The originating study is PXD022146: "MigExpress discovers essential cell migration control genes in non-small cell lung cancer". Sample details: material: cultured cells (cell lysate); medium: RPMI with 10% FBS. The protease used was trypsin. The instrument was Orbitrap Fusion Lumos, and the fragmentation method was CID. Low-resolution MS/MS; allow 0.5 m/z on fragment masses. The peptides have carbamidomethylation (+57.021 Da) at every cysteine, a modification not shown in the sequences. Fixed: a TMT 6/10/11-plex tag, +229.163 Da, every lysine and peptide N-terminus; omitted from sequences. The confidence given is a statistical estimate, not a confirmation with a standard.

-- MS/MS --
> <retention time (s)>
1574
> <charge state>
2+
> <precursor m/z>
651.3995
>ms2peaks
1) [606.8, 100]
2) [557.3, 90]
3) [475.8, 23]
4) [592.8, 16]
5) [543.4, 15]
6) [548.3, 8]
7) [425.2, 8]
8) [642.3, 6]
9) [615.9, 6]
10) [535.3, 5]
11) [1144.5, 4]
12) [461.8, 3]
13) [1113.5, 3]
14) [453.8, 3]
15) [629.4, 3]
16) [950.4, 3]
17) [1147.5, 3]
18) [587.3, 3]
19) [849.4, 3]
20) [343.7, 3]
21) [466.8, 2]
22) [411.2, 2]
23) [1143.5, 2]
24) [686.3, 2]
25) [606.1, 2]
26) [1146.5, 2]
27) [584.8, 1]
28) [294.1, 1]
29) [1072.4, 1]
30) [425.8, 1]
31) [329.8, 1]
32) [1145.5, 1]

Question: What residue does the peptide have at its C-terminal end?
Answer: A = alanine.

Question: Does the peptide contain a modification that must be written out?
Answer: No modification to report.

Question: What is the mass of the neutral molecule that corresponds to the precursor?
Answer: Multiplying (m/z − 1.00728) by 2 gives a neutral mass of 1300.784 Da.

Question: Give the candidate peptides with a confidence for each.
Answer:
1. KVYTYVA - confident, 99%

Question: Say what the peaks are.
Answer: b6^2 at 606.8; b5^2 at 557.3; b4^2 at 475.8; b5-18^2 at 548.3; p-18^2 at 642.3; b5 at 1113.5; b4 at 950.4; b1 at 587.3; b3 at 849.4; b2 at 686.3

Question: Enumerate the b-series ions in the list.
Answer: b1, b2, b3, b4, b5 and b6.

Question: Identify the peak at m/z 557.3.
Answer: It is b5^2 at m/z 557.3: the first 5 residues (KVYTY), charge 2+.